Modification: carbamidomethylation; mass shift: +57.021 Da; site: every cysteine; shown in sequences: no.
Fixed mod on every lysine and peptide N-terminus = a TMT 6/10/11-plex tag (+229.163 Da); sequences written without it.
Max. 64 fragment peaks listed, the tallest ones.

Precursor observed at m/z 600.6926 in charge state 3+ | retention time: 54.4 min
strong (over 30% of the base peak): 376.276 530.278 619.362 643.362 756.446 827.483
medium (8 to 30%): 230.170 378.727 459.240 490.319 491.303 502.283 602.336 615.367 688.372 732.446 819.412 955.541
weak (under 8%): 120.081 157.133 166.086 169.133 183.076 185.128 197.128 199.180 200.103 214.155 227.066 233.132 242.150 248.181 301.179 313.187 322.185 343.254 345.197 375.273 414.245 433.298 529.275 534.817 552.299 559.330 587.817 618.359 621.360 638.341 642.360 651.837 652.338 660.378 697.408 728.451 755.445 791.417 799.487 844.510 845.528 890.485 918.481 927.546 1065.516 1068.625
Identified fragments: y_1 (376.276) | y_2 (491.303) | y_3 (619.362) | y_4 (732.446) | y_5 (845.528) | b_1 (345.197) | b_2 (459.240) | b_3 (530.278) | b_4 (643.362) | b_5 (756.446) | b_6 (827.483) | b_7 (955.541) | b_8 (1068.625) | y_3-NH3 (602.336) | y_3-H2O(2+) (301.179) | a_3 (502.283) | a_4 (615.367) | a_5 (728.451) | a_6 (799.487) | a_7 (927.546) | int AL-CO (157.133) | int AL (185.128) | int AQ (200.103) | int QL-CO (214.155) | int QL (242.150) | int LAQ (313.187) | tag ion (230.170)
Candidate sequences:
1. DNALLAQLIQDK - 99%
PTMs: only the fixed ones; Chemical formula: C74[13C]8H140N18[15N]2O24; Theoretical neutral mass: 1799.0558 Da; Mass error: +0.1 ppm; Matched intensity: 79%; Cleavages seen: 11 of 11; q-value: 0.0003

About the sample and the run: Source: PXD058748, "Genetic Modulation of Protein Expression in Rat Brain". Origin (species): Rattus norvegicus. Experimental condition: material: whole brain. Enzyme used for proteolysis: trypsin. Measured on Orbitrap Fusion (HCD).